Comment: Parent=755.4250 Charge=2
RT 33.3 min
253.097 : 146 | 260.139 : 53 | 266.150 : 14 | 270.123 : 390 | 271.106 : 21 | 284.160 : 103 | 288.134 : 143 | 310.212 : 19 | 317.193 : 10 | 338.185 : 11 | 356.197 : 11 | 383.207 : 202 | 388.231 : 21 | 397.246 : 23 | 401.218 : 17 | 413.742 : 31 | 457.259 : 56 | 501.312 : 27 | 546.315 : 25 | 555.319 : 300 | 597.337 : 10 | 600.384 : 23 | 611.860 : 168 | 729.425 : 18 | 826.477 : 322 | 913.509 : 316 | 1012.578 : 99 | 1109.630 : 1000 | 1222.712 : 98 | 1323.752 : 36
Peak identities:
317.19  y3 +AAR
388.23  y4 +A
501.31  y5 +I
600.38  y6 +V
729.43  y7 +E
826.48  y8 +P
413.74  y8++
913.51  y9 +S
457.26  y9++
1012.58  y10 +V
1109.63  y11 +P
555.32  y11++
1222.71  y12 +L
611.86  y12++
1323.75  y13 +T
288.13  b2 +WT
401.22  b3 +L
597.34  b5 +PV
546.32  y11-H2O++
270.12  b2-H2O
383.21  b3-H2O
260.14  a2
266.15  int PVS-H2O
284.16  int PVS
310.21  int LPV
397.25  int LPVS
Sequences that fit:
1. WTLPVSPEVIAAAR	firm, 99%
Organism: Myxococcus xanthus | Observed mass: 1508.835 Da | Order not shown by the fragments: A12-R14

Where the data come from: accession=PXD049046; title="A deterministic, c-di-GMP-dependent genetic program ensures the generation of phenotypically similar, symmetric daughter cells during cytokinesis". Organism(s): Myxococcus xanthus. Sample conditions: material: cells; treatment: biotin 100 µM and cephalexin 35 µg/ml; time: 4 h; medium: 1% CTT liquid medium; extract: streptavidin enrichment of biotinylated proteins, on-bead tryptic digest. Proteins were proteolysed with trypsin. MS2 spectra: HCD, acquired on Orbitrap Exploris 480.